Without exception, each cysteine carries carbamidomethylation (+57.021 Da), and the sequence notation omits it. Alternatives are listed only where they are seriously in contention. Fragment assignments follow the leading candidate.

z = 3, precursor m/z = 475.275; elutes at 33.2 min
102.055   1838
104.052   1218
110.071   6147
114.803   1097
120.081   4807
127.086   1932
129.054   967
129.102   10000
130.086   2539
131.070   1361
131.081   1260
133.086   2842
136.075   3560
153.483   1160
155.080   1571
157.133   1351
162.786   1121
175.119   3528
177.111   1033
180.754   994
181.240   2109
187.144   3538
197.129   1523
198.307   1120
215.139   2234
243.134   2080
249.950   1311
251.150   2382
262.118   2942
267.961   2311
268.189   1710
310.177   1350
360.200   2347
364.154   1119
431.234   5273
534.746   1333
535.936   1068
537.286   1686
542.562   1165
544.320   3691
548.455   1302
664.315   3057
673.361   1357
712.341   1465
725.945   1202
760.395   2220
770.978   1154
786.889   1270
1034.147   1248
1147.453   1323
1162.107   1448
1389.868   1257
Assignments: 175.12 [y1], 360.20 [y3], 431.23 [y4], 544.32 [y5], 673.36 [y6], 760.40 [y7], 251.15 [b2], 102.06 [E immonium], 110.07 [H immonium]
Proposed peptide: HLKALTSELANAR
Confidence: almost certain
Modifications: none
Chemical formula: C61H106N20O19
Calculated monoisotopic mass: 1422.7943 Da
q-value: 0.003
Protein: Moesin (Msn, P26041)
Position in protein: 521-533
Neutral mass: 1422.803 Da
Order taken from the database: H1-L2, K3-T6, N11-A12

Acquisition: The sample was taken from Mus musculus. Enzyme: trypsin. Run on Q Exactive.